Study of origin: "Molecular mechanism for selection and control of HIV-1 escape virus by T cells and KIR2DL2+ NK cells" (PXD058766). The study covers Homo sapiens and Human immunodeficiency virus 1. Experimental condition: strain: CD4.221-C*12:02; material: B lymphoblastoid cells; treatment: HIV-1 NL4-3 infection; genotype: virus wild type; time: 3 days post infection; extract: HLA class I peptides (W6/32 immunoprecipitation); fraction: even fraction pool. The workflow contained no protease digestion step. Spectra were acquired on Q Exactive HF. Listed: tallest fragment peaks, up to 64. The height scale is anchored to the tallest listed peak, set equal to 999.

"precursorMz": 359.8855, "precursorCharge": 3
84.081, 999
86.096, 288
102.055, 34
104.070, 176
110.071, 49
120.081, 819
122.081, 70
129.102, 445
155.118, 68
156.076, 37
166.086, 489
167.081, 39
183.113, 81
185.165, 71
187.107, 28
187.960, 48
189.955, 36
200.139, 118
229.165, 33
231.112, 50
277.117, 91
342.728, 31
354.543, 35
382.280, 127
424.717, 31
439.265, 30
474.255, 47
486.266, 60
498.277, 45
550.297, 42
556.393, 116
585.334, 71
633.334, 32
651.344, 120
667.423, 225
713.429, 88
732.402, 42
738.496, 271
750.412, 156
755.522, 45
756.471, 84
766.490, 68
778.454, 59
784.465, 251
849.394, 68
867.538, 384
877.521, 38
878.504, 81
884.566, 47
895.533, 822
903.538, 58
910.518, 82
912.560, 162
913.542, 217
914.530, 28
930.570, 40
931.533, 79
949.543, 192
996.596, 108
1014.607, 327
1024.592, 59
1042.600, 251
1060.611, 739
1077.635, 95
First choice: KAKVTRVEF
Est. probability: 99%
Monoisotopic mass: 1076.6342 Da; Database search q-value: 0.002; Protein: Hypoxia up-regulated protein 1 (HYOU1, Q9Y4L1); Protein's organism: Homo sapiens; Precursor neutral mass: 1076.635 Da
Fragment annotation:
- 84.081: imm. K-NH3
- 102.055: imm. E
- 120.081: imm. F
- 166.086: y1
- 183.113: b2-NH3
- 200.139: b2
- 277.117: y2-H2O
- 342.728: b6++
- 486.266: internal TRVE
- 550.297: y4
- 633.334: y5-H2O
- 651.344: y5
- 667.423: b6-NH3
- 732.402: y6-H2O
- 750.412: y6
- 766.490: b7-NH3
- 878.504: y7
- 884.566: a8
- 895.533: b8-NH3
- 912.560: b8
- 931.533: y8-H2O
- 949.543: y8
- 1077.635: precursor